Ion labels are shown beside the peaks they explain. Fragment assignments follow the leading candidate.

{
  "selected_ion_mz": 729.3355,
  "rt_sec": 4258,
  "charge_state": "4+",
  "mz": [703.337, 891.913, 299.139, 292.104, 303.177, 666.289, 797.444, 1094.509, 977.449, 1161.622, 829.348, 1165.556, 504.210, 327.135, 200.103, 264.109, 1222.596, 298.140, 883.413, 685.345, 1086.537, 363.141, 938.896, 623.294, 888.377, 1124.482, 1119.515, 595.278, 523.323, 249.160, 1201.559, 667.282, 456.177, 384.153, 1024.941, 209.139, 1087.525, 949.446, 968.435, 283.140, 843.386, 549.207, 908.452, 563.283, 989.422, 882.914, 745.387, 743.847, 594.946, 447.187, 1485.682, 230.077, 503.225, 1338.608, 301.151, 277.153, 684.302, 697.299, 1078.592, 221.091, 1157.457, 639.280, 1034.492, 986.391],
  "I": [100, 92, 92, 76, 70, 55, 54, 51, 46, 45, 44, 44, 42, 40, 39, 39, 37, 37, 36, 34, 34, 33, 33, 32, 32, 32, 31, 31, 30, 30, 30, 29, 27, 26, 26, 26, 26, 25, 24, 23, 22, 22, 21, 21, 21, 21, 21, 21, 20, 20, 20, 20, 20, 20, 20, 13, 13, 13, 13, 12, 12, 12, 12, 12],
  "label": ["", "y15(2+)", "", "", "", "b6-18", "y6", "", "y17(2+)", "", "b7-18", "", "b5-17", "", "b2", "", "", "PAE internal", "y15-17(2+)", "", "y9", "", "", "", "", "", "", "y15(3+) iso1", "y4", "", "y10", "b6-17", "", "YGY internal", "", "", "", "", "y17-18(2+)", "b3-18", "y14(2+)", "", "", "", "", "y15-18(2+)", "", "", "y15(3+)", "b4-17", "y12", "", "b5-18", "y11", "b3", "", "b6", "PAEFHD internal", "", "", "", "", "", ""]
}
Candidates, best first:
#1 QATYGYYLGNPAEFHDSSDHHTFKK picked at isotope +1 (confidence 85%)
Modified residues: none; Molecular formula: C132H181N35O41; Calculated monoisotopic mass: 2912.3154 Da; Intensity explained: 42%; Protein match: Reticulocalbin-1 (RCN1, Q15293); Protein positions: 142-166; Organism: Homo sapiens; Stretches of unproven order: Q1-A2, Y4-Y6, Y7-L8, G9-N10, A12-E13, S17-D19, T22-K25

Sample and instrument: The material is from Homo sapiens. Recorded for this sample: material: colon mucosa biopsy; clinical group: rheumatoid arthritis, gastrointestinal healthy; method: label-free LC-MS/MS, Q Exactive Plus, positive DDA. The digesting enzyme was trypsin. Ions fragmented via HCD.